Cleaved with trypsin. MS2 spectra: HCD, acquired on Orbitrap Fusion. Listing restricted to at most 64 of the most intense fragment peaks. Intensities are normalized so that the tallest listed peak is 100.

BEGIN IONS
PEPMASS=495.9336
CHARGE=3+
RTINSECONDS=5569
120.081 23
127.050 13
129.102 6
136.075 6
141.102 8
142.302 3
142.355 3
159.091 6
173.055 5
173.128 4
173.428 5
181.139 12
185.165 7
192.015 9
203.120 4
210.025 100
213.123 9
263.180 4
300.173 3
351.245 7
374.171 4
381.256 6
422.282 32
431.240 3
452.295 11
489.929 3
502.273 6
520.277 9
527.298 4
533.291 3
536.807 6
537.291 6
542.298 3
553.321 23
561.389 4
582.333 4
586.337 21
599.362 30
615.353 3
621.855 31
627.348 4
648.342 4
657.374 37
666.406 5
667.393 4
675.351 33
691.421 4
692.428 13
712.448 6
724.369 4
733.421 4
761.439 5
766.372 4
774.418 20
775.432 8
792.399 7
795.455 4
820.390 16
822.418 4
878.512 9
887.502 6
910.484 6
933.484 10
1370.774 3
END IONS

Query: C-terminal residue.
Arginine, R.

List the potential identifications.
GDAAVR[Label:13C(6)]DELMAAVR[Label:13C(6)] (secure)

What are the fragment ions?
173.06 (b2), 181.14 (y1), 263.18 (y2-NH3), 351.25 (y3), 422.28 (y4), 489.93 (p-H2O+++), 536.81 (y9++), 553.32 (y5), 586.34 (y10++), 621.86 (y11++), 657.37 (y12++), 666.41 (y6), 792.40 (a8), 795.46 (y7), 820.39 (b8), 910.48 (y8), 933.48 (b9)